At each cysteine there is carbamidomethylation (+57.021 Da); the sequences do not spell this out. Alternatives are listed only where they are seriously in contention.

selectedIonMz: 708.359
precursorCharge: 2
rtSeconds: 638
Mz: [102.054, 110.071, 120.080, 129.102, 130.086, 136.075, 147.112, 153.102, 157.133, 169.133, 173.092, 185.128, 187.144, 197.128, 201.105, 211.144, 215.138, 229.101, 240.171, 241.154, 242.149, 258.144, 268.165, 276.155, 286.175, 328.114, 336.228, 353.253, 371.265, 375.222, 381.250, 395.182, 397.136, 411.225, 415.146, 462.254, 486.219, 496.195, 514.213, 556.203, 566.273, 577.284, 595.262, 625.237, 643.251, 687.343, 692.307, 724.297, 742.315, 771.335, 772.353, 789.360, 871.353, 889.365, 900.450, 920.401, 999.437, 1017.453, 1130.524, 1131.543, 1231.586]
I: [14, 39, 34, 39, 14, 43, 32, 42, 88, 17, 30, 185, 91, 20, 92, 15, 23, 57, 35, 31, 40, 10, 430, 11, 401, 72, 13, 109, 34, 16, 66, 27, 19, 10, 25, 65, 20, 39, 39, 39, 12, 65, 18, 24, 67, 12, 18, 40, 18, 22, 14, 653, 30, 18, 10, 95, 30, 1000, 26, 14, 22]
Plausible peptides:
#1 LATLPMPDDSVEK (99%)
Modified residues: none
Chemical formula: C61H102N14O22S
Calculated mass: 1414.7014 Da
Intensity explained: 83%
Bond coverage: 11 of 12
Precursor neutral mass: 1414.703 Da
Fragment annotation: y1 (147.112), y2 (276.155), y3 (375.222), y4 (462.254), y5 (577.284), y6 (692.307), y7 (789.360), y7^2 (395.182), y8 (920.401), y9 (1017.453), y11 (1231.586), b2 (185.128), b3 (286.175), y1-18 (129.102), y1-17 (130.086), y2-18 (258.144), y9-18 (999.437), b3-18 (268.165), b4-18 (381.250), a2 (157.133), int(AT) (173.092), int(TL-28) (187.144), int(TL-18) (197.128), int(PM-28) (201.105), int(LP) (211.144), int(TL) (215.138), int(PM) (229.101), int(PDD) (328.114), int(PDDS) (415.146), int(PDDSV) (514.213), int(PMPDD) (556.203), int(PDDSVE) (643.251), E immonium (102.054)

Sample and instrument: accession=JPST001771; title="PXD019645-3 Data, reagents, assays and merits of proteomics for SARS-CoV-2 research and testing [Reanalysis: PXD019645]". The sample: material: cells. Protease for the digest: trypsin. Spectrometer: Orbitrap Fusion Lumos.